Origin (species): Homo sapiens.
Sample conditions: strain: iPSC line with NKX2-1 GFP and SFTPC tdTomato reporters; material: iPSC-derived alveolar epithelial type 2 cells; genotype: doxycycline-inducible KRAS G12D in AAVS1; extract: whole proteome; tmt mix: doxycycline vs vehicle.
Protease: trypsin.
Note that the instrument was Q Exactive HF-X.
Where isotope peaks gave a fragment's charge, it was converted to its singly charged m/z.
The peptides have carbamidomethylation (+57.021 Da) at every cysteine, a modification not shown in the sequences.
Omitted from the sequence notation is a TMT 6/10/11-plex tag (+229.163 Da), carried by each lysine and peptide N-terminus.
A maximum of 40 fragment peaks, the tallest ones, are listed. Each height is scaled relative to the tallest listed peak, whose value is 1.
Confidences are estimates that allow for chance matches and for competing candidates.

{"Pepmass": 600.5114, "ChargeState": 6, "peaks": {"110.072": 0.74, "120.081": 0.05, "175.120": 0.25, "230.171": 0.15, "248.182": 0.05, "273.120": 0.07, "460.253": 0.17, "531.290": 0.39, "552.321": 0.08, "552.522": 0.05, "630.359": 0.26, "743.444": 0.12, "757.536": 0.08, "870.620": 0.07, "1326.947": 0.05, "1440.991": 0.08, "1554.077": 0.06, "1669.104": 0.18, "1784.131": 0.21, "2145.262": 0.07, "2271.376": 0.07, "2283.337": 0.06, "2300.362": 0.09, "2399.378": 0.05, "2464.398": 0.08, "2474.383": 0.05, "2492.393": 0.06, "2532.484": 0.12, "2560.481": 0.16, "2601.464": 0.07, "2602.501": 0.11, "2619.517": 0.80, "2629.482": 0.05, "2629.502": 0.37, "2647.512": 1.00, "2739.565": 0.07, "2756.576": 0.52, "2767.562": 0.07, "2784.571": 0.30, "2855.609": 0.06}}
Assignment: KAVIVKNIDDGTSDRPYSHALVAGIDR
Confidence: confident
Modified residues: only the fixed ones | Molecular formula: C150[13C]12H268N41[15N]3O47 | Monoisotopic mass: 3597.0247 Da | Explained intensity: 83% | From protein: Large ribosomal subunit protein eL27 (RPL27, P61353) | Residues: 22-48 | Protein's organism: Homo sapiens | Observed mass: 3597.025 Da
Peak identities:
b18: 2647.512
a18: 2619.517
immonium H: 110.072
a19: 2756.576
y5: 531.290
b19: 2784.571
y6: 630.359
y1: 175.120
b10: 1784.131
b9: 1669.104
y4: 460.253
b17: 2560.481
intact tag: 230.171
y7: 743.444
a17: 2532.484
b15: 2300.362
b7: 1440.991
b3: 757.536
b19-NH3: 2767.562
b4: 870.620
y2-NH3: 273.120
b20: 2855.609
b8: 1554.077
b15-NH3: 2283.337
b18-H2O: 2629.482
b6: 1326.947